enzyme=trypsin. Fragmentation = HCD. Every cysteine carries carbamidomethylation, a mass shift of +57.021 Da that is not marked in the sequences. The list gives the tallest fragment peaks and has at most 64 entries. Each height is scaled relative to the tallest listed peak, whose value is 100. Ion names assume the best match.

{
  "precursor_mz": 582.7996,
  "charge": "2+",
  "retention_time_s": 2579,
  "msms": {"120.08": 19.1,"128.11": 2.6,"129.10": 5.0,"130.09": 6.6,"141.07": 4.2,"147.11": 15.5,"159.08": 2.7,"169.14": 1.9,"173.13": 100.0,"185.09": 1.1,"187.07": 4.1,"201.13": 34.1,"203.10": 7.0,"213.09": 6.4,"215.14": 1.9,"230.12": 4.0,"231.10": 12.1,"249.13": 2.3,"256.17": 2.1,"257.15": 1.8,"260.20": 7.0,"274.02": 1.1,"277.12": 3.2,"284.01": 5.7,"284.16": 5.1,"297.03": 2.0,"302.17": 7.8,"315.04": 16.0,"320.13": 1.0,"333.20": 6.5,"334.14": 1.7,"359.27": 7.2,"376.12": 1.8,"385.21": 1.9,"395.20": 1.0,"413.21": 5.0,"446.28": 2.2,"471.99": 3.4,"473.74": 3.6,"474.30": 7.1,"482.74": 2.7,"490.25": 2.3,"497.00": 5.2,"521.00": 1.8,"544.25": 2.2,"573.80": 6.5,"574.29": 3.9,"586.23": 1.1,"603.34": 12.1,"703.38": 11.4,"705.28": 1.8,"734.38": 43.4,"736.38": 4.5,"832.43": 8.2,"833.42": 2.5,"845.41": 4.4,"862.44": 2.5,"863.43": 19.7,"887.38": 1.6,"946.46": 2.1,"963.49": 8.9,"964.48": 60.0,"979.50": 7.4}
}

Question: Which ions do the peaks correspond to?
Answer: 147.11 is y1+, 260.20 is y2+, 359.27 is y3+, 474.30 is y4+, 603.34 is y5+, 734.38 is y6+, 863.43 is y7+, 964.48 is y8+, 482.74 is y8++, 201.13 is b2+, 302.17 is b3+, 129.10 is y1-H2O+, 130.09 is y1-NH3+, 845.41 is y7-H2O+, 946.46 is y8-H2O+, 473.74 is y8-H2O++, 284.16 is b3-H2O+, 413.21 is b4-H2O+, 544.25 is b5-H2O+, 173.13 is a2+, 573.80 is precursor-H2O++, 574.29 is precursor-NH3++, 203.10 is TQ(deam)-CO internal, 213.09 is TQ(deam)-H2O internal, 215.14 is LT internal, 231.10 is TQ(deam) internal, 376.12 is MED internal

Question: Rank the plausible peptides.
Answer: SLTQ(deam)MEDVLK
Reliability: near certain

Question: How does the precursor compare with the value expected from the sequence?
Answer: Calculated m/z: 582.7945; error: +8.8 ppm.